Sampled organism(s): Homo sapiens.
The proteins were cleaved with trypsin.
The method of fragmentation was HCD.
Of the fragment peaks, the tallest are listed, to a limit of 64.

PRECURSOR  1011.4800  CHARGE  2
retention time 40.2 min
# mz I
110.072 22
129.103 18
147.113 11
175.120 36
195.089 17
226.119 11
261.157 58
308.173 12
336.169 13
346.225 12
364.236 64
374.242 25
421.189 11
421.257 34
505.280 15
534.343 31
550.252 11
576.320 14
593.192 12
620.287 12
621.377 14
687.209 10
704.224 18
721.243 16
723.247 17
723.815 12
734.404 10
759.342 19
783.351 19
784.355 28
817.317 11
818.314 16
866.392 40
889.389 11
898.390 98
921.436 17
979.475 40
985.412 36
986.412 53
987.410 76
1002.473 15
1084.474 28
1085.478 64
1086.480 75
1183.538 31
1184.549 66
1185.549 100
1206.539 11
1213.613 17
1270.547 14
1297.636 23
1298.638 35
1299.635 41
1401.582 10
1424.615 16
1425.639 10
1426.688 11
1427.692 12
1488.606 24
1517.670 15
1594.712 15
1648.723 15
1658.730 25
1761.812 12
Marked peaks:
mz,ion
898.39,y16 2+
364.24,b3
261.16,y2
979.48,p-CH4SO 2+
866.39,y16-CH4SO 2+
421.26,b4
534.34,b5
374.24,y3
1658.73,y15
1488.61,y13
110.07,imm H
759.34,b14 2+
129.10,y1-H2O
921.44,y8
1424.62,y13-CH4SO
505.28,y4
1648.72,b15
1594.71,y15-CH4SO
1002.47,p-H2O 2+
1517.67,b14
576.32,y5
621.38,b6
1270.55,y11
346.23,b3-H2O
723.82,b13 2+
1761.81,b16
308.17,IHG internal
147.11,y1
889.39,y16-H2O 2+
1206.54,y11-CH4SO
734.40,b7-H2O
1401.58,y12
ID: LIHGLSMSM[Oxidation]DSEEAMINK (0.98)
Chemical formula: C83H140N22O30S3
Calculated monoisotopic mass: 2020.9268 Da
Mass error: +9.2 ppm
Explained intensity: 44%
Organism: Homo sapiens
Neutral mass: 2020.945 Da